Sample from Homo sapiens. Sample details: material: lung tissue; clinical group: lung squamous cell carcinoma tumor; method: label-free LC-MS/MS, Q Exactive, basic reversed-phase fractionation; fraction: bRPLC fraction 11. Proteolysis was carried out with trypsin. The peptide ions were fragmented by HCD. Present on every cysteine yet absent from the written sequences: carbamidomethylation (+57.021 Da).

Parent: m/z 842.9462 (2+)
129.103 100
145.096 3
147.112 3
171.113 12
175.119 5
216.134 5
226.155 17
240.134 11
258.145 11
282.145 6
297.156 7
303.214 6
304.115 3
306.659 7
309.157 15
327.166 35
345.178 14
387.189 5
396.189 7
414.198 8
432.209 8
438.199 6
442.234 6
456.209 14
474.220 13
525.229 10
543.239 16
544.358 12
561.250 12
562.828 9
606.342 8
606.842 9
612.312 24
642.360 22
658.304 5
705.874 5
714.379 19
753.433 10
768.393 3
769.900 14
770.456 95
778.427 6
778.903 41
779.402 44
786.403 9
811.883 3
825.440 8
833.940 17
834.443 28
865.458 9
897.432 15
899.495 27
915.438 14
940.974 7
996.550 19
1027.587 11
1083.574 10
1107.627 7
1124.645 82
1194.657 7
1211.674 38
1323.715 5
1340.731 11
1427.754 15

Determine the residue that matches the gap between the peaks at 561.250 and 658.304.
Measured gap 97.054 versus residue mass 97.053: a match to proline (P).

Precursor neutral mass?
1683.878 Da, which is the difference m/z − 1.00728 multiplied by 2.

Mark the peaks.
| m/z | ion |
|---|---|
| 147.112 | y1+ |
| 303.214 | y2+ |
| 544.358 | y4+ |
| 770.456 | y6+ |
| 899.495 | y7+ |
| 1027.587 | y8+ |
| 1124.645 | y9+ |
| 562.828 | y9++ |
| 1211.674 | y10+ |
| 606.342 | y10++ |
| 1340.731 | y11+ |
| 1427.754 | y12+ |
| 714.379 | y12++ |
| 778.427 | y13++ |
| 258.145 | b2+ |
| 345.178 | b3+ |
| 474.220 | b4+ |
| 561.250 | b5+ |
| 658.304 | b6+ |
| 786.403 | b7+ |
| 915.438 | b8+ |
| 769.900 | b13++ |
| 129.103 | y1-H2O+ |
| 753.433 | y6-NH3+ |
| 1107.627 | y9-NH3+ |
| 1194.657 | y10-NH3+ |
| 705.874 | y12-NH3++ |
| 240.134 | b2-H2O+ |
| 327.166 | b3-H2O+ |
| 456.209 | b4-H2O+ |
| 543.239 | b5-H2O+ |
| 768.393 | b7-H2O+ |
| 897.432 | b8-H2O+ |
| 833.940 | p-H2O++ |
| 834.443 | p-NH3++ |
| 216.134 | KS internal |
| 226.155 | PK internal |
| 304.115 | SES internal |
| 432.209 | KSES internal |
| 442.234 | ESPK internal |
| 606.842 | y10++ 13C |

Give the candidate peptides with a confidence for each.
(+42.01)-SKSESPKEPEQLRK
Match confidence: 0.99
Lower-ranked matches: nothing close

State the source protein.
Heterogeneous nuclear ribonucleoprotein A1 (HNRNPA1, P09651), residues 2 to 15; the same sequence is also encoded elsewhere (other genes: 1).

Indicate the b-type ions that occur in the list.
b2, b3, b4, b5, b6, b7, b8 and b13.